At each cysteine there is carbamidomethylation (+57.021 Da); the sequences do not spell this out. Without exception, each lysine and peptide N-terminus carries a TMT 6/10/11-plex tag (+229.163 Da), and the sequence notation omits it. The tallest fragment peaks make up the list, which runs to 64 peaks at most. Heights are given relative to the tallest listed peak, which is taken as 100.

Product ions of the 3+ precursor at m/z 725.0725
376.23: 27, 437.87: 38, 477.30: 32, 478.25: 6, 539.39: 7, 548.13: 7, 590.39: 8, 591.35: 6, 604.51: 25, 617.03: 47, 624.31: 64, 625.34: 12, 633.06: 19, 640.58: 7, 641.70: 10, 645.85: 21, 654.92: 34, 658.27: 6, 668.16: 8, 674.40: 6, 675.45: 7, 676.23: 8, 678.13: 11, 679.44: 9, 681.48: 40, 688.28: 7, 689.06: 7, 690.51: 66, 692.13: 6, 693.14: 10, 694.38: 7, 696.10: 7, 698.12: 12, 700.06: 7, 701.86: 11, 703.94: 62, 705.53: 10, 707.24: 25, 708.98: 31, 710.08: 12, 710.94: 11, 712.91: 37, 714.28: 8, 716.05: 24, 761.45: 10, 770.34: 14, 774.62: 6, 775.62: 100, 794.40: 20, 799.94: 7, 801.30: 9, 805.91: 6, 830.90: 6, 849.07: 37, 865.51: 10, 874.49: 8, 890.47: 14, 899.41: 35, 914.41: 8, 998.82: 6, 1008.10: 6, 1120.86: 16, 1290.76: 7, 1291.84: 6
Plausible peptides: {"RANSTDYGLTAAVFTK": "99%"}
Mods: only the fixed ones
Monoisotopic mass: 2172.1945 Da
Precursor mass error: +0.6 ppm
Bonds covered: 8 of 15
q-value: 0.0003
Fragment ions:
376.23  y(1)
477.30  y(2)
624.31  y(3)
794.40  y(5)
865.51  y(6)
658.27  b(4)
874.49  b(6)
437.87  b(6)++
604.51  b(9)++
654.92  b(10)++
690.51  b(11)++
775.62  b(13)++
849.07  b(14)++
899.41  b(15)++
705.53  y(4)-H2O
645.85  b(10)-H2O++
681.48  b(11)-H2O++
890.47  b(15)-H2O++
478.25  y(2) 13C
625.34  y(3) 13C

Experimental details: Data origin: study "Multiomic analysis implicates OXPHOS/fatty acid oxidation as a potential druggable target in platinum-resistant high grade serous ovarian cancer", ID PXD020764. Source organism: Homo sapiens. Sample conditions: material: cells; health: high grade serous ovarian cancer; extract: acetyl-lysine peptide enrichment (acetylome); multiplexed conditions: cell line pairs (platinum-sensitive and resistant), carboplatin 8 h, 24 h or vehicle, plus bridge channel. Digestion protease: trypsin. Fragmentation: CID; instrument: Orbitrap Fusion. MS2 resolution: low (0.5 m/z tolerance).